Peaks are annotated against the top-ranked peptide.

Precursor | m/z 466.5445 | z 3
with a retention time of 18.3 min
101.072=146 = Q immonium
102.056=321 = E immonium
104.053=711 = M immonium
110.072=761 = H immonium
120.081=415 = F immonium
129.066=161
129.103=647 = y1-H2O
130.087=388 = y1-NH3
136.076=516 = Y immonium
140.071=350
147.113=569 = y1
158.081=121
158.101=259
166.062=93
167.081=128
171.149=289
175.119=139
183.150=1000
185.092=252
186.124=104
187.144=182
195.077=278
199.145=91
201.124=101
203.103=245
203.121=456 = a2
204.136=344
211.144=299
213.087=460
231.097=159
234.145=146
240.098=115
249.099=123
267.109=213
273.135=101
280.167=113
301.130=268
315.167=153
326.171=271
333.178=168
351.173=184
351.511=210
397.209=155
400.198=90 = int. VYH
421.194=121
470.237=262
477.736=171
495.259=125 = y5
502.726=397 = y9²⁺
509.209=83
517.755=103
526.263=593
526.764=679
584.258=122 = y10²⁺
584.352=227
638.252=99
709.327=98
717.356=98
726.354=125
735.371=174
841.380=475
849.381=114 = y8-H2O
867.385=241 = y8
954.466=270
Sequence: MVYHEQDGSGFK, probability 0.90
Mods: none
Chemical formula: C61H88N16O20S
Calculated mass: 1396.6082 Da
Precursor error: +2.5 ppm
Cleavages seen: 5 of 11
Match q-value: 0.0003
Residues the ladder does not order: M1-V2, E5-D7, G8-F11
Likely also present: ETLPLDQQHEGK (3+), giving y2 204.136, b2 231.097, y3 333.178, y4 470.237, y6 726.354, y7 841.380, y8 954.466

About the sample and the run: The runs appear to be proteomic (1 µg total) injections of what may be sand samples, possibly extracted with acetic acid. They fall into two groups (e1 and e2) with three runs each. The sample was digested using trypsin. The spectra were recorded with HCD fragmentation.